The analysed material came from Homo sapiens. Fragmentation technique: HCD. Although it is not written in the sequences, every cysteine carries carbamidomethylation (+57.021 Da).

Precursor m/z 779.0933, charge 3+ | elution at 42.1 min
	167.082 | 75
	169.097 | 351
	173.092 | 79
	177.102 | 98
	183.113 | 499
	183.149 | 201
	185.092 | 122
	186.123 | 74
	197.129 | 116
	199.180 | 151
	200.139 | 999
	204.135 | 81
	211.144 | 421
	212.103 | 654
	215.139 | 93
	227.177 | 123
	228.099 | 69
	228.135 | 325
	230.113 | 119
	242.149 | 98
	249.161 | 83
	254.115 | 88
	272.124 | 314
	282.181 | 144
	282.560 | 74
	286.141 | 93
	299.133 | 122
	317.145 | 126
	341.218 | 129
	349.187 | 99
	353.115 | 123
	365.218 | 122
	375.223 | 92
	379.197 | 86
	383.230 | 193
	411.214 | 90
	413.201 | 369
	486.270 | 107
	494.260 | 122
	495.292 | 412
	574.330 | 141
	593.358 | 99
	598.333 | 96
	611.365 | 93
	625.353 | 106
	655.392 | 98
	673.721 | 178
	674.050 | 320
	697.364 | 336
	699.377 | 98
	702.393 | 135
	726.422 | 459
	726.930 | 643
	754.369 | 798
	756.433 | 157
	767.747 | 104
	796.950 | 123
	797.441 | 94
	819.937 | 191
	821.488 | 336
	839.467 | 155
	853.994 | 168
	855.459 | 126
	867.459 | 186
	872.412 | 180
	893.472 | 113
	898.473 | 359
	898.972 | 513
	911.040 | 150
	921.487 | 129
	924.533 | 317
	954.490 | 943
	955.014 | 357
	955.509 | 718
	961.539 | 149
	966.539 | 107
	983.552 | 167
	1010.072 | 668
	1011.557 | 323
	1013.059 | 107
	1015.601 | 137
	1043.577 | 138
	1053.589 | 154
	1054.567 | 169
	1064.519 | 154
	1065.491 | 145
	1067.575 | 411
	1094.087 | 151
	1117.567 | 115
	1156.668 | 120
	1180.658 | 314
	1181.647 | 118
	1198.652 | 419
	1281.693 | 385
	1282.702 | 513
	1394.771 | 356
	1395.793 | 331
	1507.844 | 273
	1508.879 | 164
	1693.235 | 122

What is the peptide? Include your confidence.
1. ASASPSLDVLITLLSLGSN(+0.98)GYKK, confident

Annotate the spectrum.
212.10 is b3-H2O, 230.11 is b3, 254.12 is int(SPS-H2O), 272.12 is int(SPS), 299.13 is b4-H2O, 317.15 is b4, 349.19 is int(GYK), 413.20 is int(PSLD), 495.29 is y4, 625.35 is int(PSLDVL), 697.36 is y6, 754.37 is y7, 867.46 is y8, 954.49 is y9, 961.54 is y18 2+, 1010.07 is y19 2+, 1053.59 is y20 2+, 1054.57 is b11, 1067.58 is y10, 1180.66 is y11, 1281.69 is y12, 1282.70 is y12 isotope, 1394.77 is y13, 1507.84 is y14

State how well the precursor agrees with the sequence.
The m/z should be 779.0967 in theory, so the error is -4.4 ppm.